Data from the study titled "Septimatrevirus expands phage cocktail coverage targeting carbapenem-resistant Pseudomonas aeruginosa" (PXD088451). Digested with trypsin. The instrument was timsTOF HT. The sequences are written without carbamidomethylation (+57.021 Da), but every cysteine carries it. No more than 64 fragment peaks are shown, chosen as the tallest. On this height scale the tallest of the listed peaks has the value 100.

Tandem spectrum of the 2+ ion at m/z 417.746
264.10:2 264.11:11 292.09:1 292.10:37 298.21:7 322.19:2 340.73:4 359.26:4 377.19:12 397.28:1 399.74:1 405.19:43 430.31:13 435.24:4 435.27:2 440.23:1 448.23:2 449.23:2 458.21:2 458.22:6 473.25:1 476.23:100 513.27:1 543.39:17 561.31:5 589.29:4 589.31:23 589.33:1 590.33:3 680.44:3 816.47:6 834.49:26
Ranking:
1. GN(-nh3)HIALVK (confidence 0.75)
Precursor neutral mass: 833.477 Da
Interpreted peaks: [(359.26, "y3"), (430.31, "y4"), (543.39, "y5"), (680.44, "y6"), (340.73, "y6(2+)"), (292.10, "b3"), (405.19, "b4"), (476.23, "b5"), (589.31, "b6"), (458.22, "b5-18"), (264.11, "a3"), (377.19, "a4"), (448.23, "a5"), (561.31, "a6"), (834.49, "p"), (298.21, "IAL internal"), (397.28, "IALV internal")]